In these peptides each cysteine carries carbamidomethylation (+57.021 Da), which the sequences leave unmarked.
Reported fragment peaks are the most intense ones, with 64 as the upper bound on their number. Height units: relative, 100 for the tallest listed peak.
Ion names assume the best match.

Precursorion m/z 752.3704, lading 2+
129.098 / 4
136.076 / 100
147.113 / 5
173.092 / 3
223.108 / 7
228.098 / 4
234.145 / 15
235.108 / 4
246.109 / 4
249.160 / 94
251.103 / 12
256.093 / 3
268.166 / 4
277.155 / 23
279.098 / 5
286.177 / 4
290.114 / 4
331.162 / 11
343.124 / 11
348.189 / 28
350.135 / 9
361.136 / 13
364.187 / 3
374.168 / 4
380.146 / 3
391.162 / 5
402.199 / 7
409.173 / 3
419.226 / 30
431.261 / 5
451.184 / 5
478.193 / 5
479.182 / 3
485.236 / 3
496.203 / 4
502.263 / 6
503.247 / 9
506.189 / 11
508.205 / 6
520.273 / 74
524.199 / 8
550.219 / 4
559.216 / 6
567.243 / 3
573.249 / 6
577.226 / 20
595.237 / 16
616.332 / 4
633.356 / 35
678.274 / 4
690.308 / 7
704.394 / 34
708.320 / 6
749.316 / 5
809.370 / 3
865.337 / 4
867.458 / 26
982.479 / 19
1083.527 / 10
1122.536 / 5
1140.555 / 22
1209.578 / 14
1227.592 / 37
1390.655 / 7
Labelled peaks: 147.113 y1 +K; 234.145 y2 +S; 348.189 y3 +N; 419.226 y4 +A; 520.273 y5 +T; 633.356 y6 +I; 704.394 y7 +A; 867.458 y8 +Y; 982.479 y9 +D; 1083.527 y10 +T; 1140.555 y11 +G; 1227.592 y12 +S; 1390.655 y13 +Y; 277.155 b2 +IY; 364.187 b3 +S; 331.162 y3-NH3; 402.199 y4-NH3; 502.263 y5-H2O; 503.247 y5-NH3; 616.332 y6-NH3; 1122.536 y11-H2O; 1209.578 y12-H2O; 249.160 a2; 173.092 TA internal; 223.108 YS-CO internal; 228.098 SGT-H2O internal; 235.108 YA internal; 246.109 SGT internal; 251.103 YS internal; 268.166 AIT-H2O internal; 279.098 DY internal; 286.177 AIT internal; 350.135 DYA internal; 361.136 SGTD internal; 374.168 TANS internal; 380.146 TDY internal; 409.173 YSGT internal; 451.184 TDYA internal; 136.076 immonium Y
Putative peptide: IYSGTDYAITANSK (99%)
Molecular formula: C66H102N16O24; Theoretical neutral mass: 1502.7253 Da; Explained intensity: 82%; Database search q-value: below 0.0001; Observed mass: 1502.726 Da

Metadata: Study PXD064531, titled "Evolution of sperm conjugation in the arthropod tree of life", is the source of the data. Spermatostyles microdissected from seminal vesicles, sperm removed, solubilised in Laemmli buffer, separated by SDS-PAGE into 4 slices, in-gel trypsin digestion; nanoLC C18 90 min gradient on Orbitrap Fusion Lumos, data-dependent top-20 CID MS/MS. Sample details: organism: Cuerna striata; material: spermatostyles (pooled from several males); extract: SDS-PAGE gel slice, in-gel tryptic digest; fraction: gel slice 4. For digestion, trypsin was used. The mass spectrometer was Orbitrap Fusion Lumos.